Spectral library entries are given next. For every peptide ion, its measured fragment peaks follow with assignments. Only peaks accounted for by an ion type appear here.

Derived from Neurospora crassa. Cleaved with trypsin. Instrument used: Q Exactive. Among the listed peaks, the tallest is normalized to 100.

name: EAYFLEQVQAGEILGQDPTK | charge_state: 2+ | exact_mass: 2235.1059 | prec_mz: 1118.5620
#mz	norm. int.	assignment
101.071	12	Imm-Q
102.055	9	a1
120.081	76	Imm-F
129.103	25	y1-H2O
136.076	100	Imm-Y
147.113	19	y1
171.113	8	internal-LG
199.108	11	internal-PT
201.088	39	b2
228.135	11	internal-QV
233.165	15	internal-FL-CO
235.109	12	internal-AY
240.098	9	internal-EQ-H2O
243.134	25	internal-LE
248.161	11	y2
258.109	20	internal-EQ
261.161	24	internal-FL
283.144	21	internal-YF-CO
300.157	11	internal-GEI
311.139	23	internal-YF
327.203	13	y3-H2O
345.214	88	y3
346.141	26	b3-H2O
364.151	49	b3
371.195	25	internal-LEQ
382.178	15	internal-AYF
390.205	15	internal-FLE
414.197	13	internal-LGQD
460.241	23	y4
483.224	12	a4
493.209	33	b4-H2O
511.220	19	b4
518.262	10	internal-FLEQ
553.266	8	internal-YFLE
596.309	14	a5
606.294	19	b5-H2O
624.300	12	b5
645.321	72	y6
753.344	11	b6
758.406	47	y7
871.490	20	y8
1000.526	9	y9
1057.556	47	y10
1128.587	35	y11
1239.635	28	y12-NH3
1256.653	22	y12
Assignment confidence: 99%

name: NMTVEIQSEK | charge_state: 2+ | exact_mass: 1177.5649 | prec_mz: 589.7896
#mz	norm. int.	assignment
101.072	25	Imm-Q
102.056	16	Imm-E
104.054	43	Imm-M
129.103	91	y1-H2O
130.087	29	y1-NH3
147.113	60	y1
218.096	100	a2
229.064	40	b2-NH3
246.091	59	b2
329.127	41	b3-H2O
330.113	17	b3-NH3
330.166	45	internal-TVE
347.141	14	b3
363.189	67	y3
473.239	39	y4-H2O
474.222	40	y4-NH3
491.246	42	y4
604.331	54	y5
715.365	21	y6-H2O
733.374	71	y6
832.441	51	y7
933.491	61	y8
Assignment confidence: 99%

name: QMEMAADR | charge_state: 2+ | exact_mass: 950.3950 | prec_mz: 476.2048
#mz	norm. int.	assignment
101.071	11	a1
102.056	28	Imm-E
104.053	16	Imm-M
112.087	5	Imm-R-NH3
157.108	2	y1-H2O
158.093	18	y1-NH3
175.119	100	y1
203.084	3	internal-MA
232.112	5	a2
242.096	30	b2-H2O
243.080	21	b2-NH3
258.108	3	internal-AAD
261.090	4	internal-ME
273.119	17	y2-NH3
290.146	9	y2
344.156	9	y3-NH3
361.185	33	y3
371.139	11	b3-H2O
372.123	24	b3-NH3
415.193	4	y4-NH3
432.221	61	y4
467.199	21	p-H2O^2
502.181	3	b4-H2O
563.261	53	y5
573.221	4	b5-H2O
674.290	21	y6-H2O
692.306	63	y6
823.349	16	y7
Assignment confidence: 99%

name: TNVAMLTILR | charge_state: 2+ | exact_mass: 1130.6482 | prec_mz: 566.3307
#mz	norm. int.	assignment
104.053	6	Imm-M
158.093	5	y1-NH3
175.120	29	y1
187.144	7	internal-LT-CO
188.103	5	a2
198.088	5	b2-H2O
199.072	7	b2-NH3
199.181	7	internal-IL-CO
203.085	5	internal-AM
215.140	9	internal-LT
216.098	100	b2
227.176	6	internal-IL
271.176	8	y2-NH3
288.203	6	y2
315.167	18	b3
417.217	5	internal-AMLT
502.337	16	y4
615.421	26	y5
746.461	38	y6
817.498	64	y7
916.564	24	y8
Assignment confidence: 99%

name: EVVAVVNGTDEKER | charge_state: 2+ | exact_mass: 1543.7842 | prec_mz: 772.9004
#mz	norm. int.	assignment
102.056	10	a1
143.119	17	internal-VA-CO
171.113	31	internal-VA
171.149	11	internal-VV-CO
175.119	36	y1
199.145	9	internal-VV
201.124	75	a2
211.108	20	b2-H2O
229.119	100	b2
270.182	21	internal-VVA
304.162	10	y2
310.177	74	b3-H2O
328.187	50	b3
371.230	12	a4
381.214	24	b4-H2O
399.225	70	b4
432.256	14	y3
470.298	9	a5
498.295	18	b5
561.301	35	y4
834.397	35	y7
931.415	28	y8-NH3
948.440	75	y8
1030.477	16	y9-NH3
1047.510	96	y9
1146.569	36	y10
1217.616	40	y11
Assignment confidence: 99%